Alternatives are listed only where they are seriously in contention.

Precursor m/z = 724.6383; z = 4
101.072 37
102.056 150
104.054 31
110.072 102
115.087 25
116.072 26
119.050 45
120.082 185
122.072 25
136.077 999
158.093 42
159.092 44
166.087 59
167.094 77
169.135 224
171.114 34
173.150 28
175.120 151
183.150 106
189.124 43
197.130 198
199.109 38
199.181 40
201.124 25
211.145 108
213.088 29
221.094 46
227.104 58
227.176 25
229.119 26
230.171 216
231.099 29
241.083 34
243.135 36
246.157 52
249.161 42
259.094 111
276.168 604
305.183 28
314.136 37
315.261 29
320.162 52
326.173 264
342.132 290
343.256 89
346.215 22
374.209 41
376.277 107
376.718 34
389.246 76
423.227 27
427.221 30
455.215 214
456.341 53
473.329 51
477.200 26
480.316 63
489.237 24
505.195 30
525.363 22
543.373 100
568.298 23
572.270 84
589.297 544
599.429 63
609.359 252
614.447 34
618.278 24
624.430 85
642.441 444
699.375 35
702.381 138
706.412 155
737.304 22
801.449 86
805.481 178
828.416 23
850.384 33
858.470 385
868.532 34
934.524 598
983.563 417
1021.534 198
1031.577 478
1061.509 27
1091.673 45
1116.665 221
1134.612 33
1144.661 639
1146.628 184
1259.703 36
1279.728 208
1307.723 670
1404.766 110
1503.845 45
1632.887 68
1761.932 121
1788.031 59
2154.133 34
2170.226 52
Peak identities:
  175.120 y1
  276.168 y2
  589.297 y5
  702.381 y6
  801.449 y7
  858.470 y8
  1021.534 y9
  1134.612 y10
  343.256 b1
  480.316 b2
  609.359 b3
  305.183 b3++
  706.412 b4
  805.481 b5
  934.524 b6
  1031.577 b7
  1144.661 b8
  1307.723 b9
  1404.766 b10
  1503.845 b11
  1632.887 b12
  1761.932 b13
  158.093 y1-NH3
  572.270 y5-NH3
  315.261 a1
  1116.665 a8
  1279.728 a9
  169.135 int PV-CO
  171.114 int PT-CO
  183.150 int PL-CO
  197.130 int PV
  199.109 int PT
  201.124 int VE-CO
  211.145 int PL
  221.094 int YG
  227.104 int EP
  229.119 int VE
  231.099 int EE-CO
  241.083 int EE-H2O
  243.135 int EL
  259.094 int EE
  314.136 int PTD
  320.162 int YGV
  326.173 int EPV
  374.209 int PLY
  423.227 int PVEP
  427.221 int IPTD
  455.215 int EPVE
  489.237 int YPVE
  568.298 int PVEEL
  699.375 int PVEPLY
  102.056 imm. E
  110.072 imm. H
  136.077 imm. Y
  230.171 whole tag
Interpretation: (tmt)-LHEPVEPLYPVEELYGVIPTDTR [near certain, 99%]
Molecular formula: C131[13C]4H208N29[15N]O40
Share of listed intensity explained: 75%
Backbone bonds with an ion: 20 of 22
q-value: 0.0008
Measured neutral mass: 2894.524 Da
Residues the ladder does not order: P19-D21

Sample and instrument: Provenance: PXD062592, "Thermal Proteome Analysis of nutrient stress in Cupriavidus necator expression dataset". The sample was prepared from Cupriavidus necator H16. Peptides were produced with trypsin as the protease. The spectra were recorded on Q Exactive. Fragments with a clear isotope pattern were recalculated as singly charged ions.